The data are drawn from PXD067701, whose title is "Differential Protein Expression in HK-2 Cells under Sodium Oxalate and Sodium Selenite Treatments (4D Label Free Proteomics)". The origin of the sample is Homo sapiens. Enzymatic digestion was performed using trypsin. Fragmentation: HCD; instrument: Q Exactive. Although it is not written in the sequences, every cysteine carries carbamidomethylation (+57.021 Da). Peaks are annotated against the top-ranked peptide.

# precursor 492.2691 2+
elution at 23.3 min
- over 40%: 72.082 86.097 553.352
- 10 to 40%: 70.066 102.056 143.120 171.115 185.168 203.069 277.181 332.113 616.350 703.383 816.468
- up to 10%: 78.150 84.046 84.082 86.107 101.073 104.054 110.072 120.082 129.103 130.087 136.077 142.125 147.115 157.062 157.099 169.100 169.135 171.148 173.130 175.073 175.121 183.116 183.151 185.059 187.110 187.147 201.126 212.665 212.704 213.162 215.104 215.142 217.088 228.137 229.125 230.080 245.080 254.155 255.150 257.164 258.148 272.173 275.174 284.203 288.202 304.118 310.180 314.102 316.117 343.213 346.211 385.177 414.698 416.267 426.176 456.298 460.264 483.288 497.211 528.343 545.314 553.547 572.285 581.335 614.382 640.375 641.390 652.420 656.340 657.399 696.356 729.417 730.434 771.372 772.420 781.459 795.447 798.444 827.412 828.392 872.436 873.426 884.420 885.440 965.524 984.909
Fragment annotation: 70.066 imm P, 72.082 imm V, 84.046 imm E-H2O, 86.097 imm L/I, 102.056 imm E, 169.100 AP internal, 175.073 a2, 175.121 y1, 185.059 b2-H2O, 203.069 b2, 245.080 DE internal, 255.150 y2-NH3, 272.173 y2, 277.181 y5^2, 304.118 a3, 314.102 b3-H2O, 332.113 b3, 343.213 y3, 456.298 y4, 553.352 y5, 652.420 y6, 781.459 y7
Putative peptide: SDEVPLAPR - high
Modifications: none | Molecular formula: C42H70N12O15 | Theoretical neutral mass: 982.5084 Da | Mass error: +15.5 ppm | Bonds covered: 7 of 8 | Protein: Adenosine 3'-phospho 5'-phosphosulfate transporter 1 (SLC35B2, Q8TB61) | Peptide ends: one end was not made by the enzyme | Residues whose order the peaks leave open: S1-D2